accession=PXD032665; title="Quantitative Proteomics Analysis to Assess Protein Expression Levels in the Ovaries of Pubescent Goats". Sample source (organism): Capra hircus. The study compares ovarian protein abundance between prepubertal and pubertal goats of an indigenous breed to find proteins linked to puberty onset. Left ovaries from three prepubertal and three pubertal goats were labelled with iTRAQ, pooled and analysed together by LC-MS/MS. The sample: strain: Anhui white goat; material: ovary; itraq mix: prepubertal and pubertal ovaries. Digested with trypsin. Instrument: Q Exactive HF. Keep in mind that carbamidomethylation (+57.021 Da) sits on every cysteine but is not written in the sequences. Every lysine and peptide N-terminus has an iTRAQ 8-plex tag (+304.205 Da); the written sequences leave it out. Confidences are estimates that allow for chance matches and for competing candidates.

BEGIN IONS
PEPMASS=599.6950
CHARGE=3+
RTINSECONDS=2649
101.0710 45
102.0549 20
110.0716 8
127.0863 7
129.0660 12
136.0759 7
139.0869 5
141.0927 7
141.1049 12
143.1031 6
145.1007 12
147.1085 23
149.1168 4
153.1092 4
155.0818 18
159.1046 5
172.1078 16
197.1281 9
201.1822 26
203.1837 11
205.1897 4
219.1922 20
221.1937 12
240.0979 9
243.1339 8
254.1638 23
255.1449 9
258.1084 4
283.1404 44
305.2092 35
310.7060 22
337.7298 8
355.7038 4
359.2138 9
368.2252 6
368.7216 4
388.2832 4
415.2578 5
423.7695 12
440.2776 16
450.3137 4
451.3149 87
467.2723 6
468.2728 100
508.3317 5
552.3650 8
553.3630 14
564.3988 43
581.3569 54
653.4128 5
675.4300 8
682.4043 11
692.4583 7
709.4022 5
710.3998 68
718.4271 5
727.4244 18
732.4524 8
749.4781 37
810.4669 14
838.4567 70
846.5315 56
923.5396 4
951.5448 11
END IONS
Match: YLEQLPGQLK (confidence 99%)
Mods: only the fixed ones
Chemical formula: C69[13C]14H137N19[15N]2O22
Theoretical neutral mass: 1796.0657 Da
Error: -1.4 ppm
Share of listed intensity explained: 71%
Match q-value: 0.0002
Neutral mass: 1796.063 Da
Order taken from the database: none
Peak identities:
451.3149  y1
564.3988  y2
692.4583  y3
749.4781  y4
846.5315  y5
423.7695  y5++
468.2728  b1
581.3569  b2
710.3998  b3
838.4567  b4
951.5448  b5
675.4300  y3-NH3
732.4524  y4-NH3
415.2578  y5-NH3++
440.2776  a1
553.3630  a2
682.4043  a3
810.4669  a4
923.5396  a5
127.0863  int(PG-CO)
155.0818  int(PG)
240.0979  int(EQ-H2O)
243.1339  int(LE)
258.1084  int(EQ)
283.1404  int(PGQ)
101.0710  imm. Q
102.0549  imm. E
136.0759  imm. Y
305.2092  intact tag